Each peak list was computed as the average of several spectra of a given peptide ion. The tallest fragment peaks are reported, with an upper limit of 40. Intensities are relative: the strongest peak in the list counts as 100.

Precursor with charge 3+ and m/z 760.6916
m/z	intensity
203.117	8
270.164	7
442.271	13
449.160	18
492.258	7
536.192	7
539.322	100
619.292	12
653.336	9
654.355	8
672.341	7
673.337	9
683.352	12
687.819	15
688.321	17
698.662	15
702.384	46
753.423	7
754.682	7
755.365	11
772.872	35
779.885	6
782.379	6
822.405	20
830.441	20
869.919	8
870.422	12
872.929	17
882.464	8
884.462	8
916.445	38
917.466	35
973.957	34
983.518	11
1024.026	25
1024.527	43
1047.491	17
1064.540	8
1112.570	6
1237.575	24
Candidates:
1. ADFDSTVGIHPSAAEEFVTMR (firm, 99%)
Chemical formula: C99H150N26O34S; Calculated monoisotopic mass: 2279.0528 Da; Intensity explained: 41%; Backbone bonds with an ion: 10 of 20
Fragment assignments: 449.16 is b4, 536.19 is b5, 619.29 is y11++, 653.34 is y5, 687.82 is y12++, 688.32 is y12++ isotope, 698.66 is y19+++, 754.68 is precursor-H2O+++, 772.87 is y14++, 782.38 is y6, 822.41 is y15++, 872.93 is y16++, 916.45 is y17++, 973.96 is y18++, 1047.49 is y19++, 1237.58 is y11

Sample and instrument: Species sampled: Zea mays. MS2 fragmentation method: CID.